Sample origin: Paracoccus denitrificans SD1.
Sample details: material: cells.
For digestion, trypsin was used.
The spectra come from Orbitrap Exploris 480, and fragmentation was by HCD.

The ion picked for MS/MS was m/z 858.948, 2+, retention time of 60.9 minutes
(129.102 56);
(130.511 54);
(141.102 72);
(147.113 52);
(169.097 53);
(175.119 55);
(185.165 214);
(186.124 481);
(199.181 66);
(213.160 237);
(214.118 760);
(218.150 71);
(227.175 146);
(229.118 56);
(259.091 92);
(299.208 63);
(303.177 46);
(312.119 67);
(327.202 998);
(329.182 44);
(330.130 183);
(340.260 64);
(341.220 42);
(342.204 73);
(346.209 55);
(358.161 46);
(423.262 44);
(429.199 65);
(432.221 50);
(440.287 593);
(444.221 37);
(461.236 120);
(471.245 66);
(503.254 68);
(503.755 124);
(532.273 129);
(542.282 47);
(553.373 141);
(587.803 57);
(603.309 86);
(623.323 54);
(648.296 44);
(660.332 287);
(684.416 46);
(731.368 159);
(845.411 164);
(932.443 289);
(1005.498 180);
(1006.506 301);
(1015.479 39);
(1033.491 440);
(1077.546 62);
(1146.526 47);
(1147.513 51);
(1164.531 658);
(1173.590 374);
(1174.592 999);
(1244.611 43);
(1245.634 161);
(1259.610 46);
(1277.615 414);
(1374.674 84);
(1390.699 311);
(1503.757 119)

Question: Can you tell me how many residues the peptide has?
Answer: The peptide has 17 residues.

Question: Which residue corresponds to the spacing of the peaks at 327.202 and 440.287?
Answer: Measured gap 113.085 versus residue mass 113.084: a match to leucine or isoleucine (L/I).

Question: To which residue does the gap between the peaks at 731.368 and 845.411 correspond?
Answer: The step is 114.043; asparagine (N) has residue mass 114.043 and matches it.

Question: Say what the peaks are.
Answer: {"327.202": "b(3)", "214.118": "b(2)", "1164.531": "y(12)", "440.287": "b(4)", "186.124": "a(2)", "1033.491": "y(11)", "1277.615": "y(13)", "1390.699": "y(14)", "932.443": "y(10)", "660.332": "y(7)", "845.411": "y(9)", "731.368": "y(8)", "227.175": "int. IL", "553.373": "b(5)", "532.273": "y(5)", "461.236": "y(4)", "603.309": "y(6)", "218.150": "y(2)", "199.181": "int. IL-CO", "340.260": "int. ILI", "299.208": "a(3)", "129.102": "y(1)-H2O", "346.209": "y(3)", "147.113": "y(1)", "1147.513": "y(12)-NH3", "1146.526": "y(12)-H2O", "1259.610": "y(13)-H2O", "684.416": "b(6)", "423.262": "b(4)-NH3", "329.182": "y(3)-NH3", "1015.479": "y(11)-H2O"}

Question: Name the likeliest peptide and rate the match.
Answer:
- NVILIMTSNAGAADQAK	high
Probably co-isolated: LVEEAPAPFLTDEQR, 2+, precursor 857.94. Ions: y(1) 175.119, b(2) 213.160, y(2) 303.177, b(3) 342.204, y(3) 432.221, b(4) 471.245, b(5) 542.282, y(5) 648.296, y(8) 1005.498, y(10) 1173.590